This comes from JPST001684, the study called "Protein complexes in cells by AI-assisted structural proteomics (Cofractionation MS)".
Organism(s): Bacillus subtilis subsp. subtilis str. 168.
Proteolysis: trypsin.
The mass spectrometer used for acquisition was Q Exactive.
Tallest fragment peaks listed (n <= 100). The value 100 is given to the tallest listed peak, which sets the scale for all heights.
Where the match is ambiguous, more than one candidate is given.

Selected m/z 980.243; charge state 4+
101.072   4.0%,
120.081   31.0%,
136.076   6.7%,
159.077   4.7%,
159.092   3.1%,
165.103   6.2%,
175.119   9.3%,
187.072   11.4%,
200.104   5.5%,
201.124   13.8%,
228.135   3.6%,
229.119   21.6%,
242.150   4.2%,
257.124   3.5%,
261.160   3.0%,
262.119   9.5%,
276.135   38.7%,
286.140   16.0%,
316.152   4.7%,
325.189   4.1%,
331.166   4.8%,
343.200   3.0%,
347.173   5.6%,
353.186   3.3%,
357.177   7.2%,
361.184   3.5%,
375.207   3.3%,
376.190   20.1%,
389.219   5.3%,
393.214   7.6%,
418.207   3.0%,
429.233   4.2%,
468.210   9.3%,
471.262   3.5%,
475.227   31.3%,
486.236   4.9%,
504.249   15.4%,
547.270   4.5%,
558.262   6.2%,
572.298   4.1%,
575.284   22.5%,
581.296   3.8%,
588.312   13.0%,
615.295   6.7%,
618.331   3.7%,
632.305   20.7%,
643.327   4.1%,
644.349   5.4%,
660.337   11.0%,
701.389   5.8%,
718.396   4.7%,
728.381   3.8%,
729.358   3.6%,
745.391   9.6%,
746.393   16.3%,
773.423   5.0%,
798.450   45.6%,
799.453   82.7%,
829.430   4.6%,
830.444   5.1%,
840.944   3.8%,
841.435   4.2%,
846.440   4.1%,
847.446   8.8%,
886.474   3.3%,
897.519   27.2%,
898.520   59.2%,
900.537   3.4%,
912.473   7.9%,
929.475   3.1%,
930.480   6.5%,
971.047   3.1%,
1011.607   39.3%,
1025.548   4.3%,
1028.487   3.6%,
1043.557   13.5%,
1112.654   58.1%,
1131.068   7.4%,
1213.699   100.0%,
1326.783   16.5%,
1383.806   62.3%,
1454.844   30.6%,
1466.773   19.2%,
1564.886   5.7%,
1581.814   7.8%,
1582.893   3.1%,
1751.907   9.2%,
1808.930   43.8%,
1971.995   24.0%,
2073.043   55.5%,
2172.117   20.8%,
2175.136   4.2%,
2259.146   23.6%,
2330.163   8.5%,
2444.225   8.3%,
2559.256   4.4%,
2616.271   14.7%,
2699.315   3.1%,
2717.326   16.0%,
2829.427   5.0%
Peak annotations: y1 = 175.12, y13 = 1466.77, y14 = 1581.81, y15++ = 840.94, y16 = 1751.91, y17 = 1808.93, y18 = 1972.00, y19 = 2073.04, y20 = 2172.12, y21 = 2259.15, y22 = 2330.16, y23 = 2444.23, y24 = 2559.26, y25 = 2616.27, y26 = 2717.33, b2 = 187.07, b3 = 286.14, b6 = 660.34, b7 = 773.42, y26-H2O = 2699.32, a2 = 159.08, GAV internal = 228.14, SEV internal = 316.15, FNI internal = 375.21, ISEV internal = 429.23, F immonium = 120.08, Y immonium = 136.08
Sequence: DAVFNIISEVITGDNASVTYGAVDNLSSGVTTYVNRR (confident, 99%)
Calculated mass: 3916.9443 Da; Bond coverage: 19 of 36; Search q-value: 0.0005; Protein match: Iron-sulfur cluster assembly protein SufD (sufD, O32165); Position in protein: 213-249; Observed mass: 3916.943 Da; Order taken from the database: D1-A2, F4-I6, S8-I11, N25-R36